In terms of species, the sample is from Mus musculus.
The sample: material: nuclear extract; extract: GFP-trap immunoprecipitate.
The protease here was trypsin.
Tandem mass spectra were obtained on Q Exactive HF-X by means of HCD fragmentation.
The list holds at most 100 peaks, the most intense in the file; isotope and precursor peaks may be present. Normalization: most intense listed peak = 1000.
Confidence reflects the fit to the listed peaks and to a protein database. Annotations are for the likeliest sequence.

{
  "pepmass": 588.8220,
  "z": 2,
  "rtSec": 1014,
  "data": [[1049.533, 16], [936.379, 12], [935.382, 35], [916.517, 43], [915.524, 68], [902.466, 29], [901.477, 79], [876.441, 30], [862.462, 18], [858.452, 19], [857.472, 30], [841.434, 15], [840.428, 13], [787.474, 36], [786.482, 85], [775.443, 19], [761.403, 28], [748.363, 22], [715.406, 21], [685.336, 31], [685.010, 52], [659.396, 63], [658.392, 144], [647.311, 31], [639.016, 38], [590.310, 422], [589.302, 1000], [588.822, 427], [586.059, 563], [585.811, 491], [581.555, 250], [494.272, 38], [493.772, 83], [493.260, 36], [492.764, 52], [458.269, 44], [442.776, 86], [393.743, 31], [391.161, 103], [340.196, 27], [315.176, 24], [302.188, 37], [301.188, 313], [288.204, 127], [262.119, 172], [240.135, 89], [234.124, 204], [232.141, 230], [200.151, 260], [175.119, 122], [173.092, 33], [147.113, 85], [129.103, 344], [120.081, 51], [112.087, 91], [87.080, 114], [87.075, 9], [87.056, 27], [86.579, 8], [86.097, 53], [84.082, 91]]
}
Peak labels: 147.11 [y1] | 301.19 [y3] | 658.39 [y7] | 786.48 [y8] | 393.74 [y8^2] | 915.52 [y9] | 458.27 [y9^2] | 262.12 [b2] | 391.16 [b3] | 647.31 [b6] | 748.36 [b7] | 129.10 [y1-H2O] | 858.45 [b8-H2O] | 87.06 [a1] | 234.12 [a2] | 588.82 [p^2] | 84.08 [imm. K-NH3] | 120.08 [imm. F] | 302.19 [y3+i] | 659.40 [y7+i]
Proposed peptides:
1) NFEKGATKPGK, probability 99%
Modifications: none | Calculated mass: 1175.6299 Da | Cleavages seen: 7 of 10 | Protein match: Pumilio homolog 3 (Pum3, Q8BKS9) | Location: 51-61 | Observed mass: 1175.629 Da